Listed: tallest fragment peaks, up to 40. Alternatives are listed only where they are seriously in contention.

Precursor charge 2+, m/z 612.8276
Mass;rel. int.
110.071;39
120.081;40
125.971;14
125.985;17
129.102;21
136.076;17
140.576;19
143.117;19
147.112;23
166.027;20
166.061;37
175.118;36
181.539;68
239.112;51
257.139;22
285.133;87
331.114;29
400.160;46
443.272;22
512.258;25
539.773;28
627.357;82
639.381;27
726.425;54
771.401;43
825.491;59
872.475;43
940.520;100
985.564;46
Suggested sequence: FHDVVGPLGQR
Chance of being right: 99%
Monoisotopic mass: 1223.6411 Da | Explained intensity: 50% | Bond coverage: 5 of 10
Assignments: 940.520 = y9+, 285.133 = b2+, 627.357 = y6+, 825.491 = y8+, 726.425 = y7+, 400.160 = b3+, 120.081 = imm. F, 110.071 = imm. H, 175.118 = y1+, 257.139 = a2+

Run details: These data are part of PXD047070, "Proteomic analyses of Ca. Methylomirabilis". Sample source (organism): Methylomirabilis (SeqCode). Conditions of this sample: treatment: methane-dependent complete denitrification; method: LC-MS/MS data-dependent acquisition. Digestion enzyme: trypsin. How were the ions fragmented? By HCD.